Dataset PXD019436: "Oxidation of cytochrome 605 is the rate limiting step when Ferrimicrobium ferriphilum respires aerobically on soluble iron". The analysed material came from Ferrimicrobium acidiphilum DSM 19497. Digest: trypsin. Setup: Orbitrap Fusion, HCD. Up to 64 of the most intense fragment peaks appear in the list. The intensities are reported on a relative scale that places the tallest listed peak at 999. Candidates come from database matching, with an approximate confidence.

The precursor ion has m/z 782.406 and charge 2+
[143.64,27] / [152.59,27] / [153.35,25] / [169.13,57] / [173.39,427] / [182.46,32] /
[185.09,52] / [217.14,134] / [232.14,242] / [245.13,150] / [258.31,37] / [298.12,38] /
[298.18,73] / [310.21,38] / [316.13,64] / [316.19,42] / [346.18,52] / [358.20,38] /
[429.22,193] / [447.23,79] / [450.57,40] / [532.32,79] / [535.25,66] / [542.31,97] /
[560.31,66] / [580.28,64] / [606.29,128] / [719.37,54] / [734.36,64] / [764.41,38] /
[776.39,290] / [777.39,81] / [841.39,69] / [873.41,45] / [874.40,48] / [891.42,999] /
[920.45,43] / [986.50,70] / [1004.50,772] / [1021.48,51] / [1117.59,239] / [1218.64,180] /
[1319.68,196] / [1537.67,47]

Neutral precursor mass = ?
Mass (neutral) 1562.797 Da, computed as (m/z − 1.00728) × 2.

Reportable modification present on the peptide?
Yes. On the peptide: deamidation on N7 and deamidation on N13.

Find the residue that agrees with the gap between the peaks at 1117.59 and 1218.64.
The spacing of 101.05 matches threonine (T), whose residue mass is 101.05.

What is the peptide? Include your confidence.
1) IMTTLLN[Deamidated]GLATSN[Deamidated]GR	99%

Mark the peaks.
{"217.14": "a2", "232.14": "y2", "245.13": "b2", "298.18": "int(TTL-H2O)", "316.19": "int(TTL)", "346.18": "b3", "429.22": "b4-H2O", "447.23": "b4", "532.32": "a5", "535.25": "y5", "542.31": "b5-H2O", "560.31": "b5", "606.29": "y6", "719.37": "y7", "776.39": "y8", "873.41": "y9-H2O", "874.40": "y9-NH3", "891.42": "y9", "986.50": "y10-H2O", "1004.50": "y10", "1117.59": "y11", "1218.64": "y12", "1319.68": "y13"}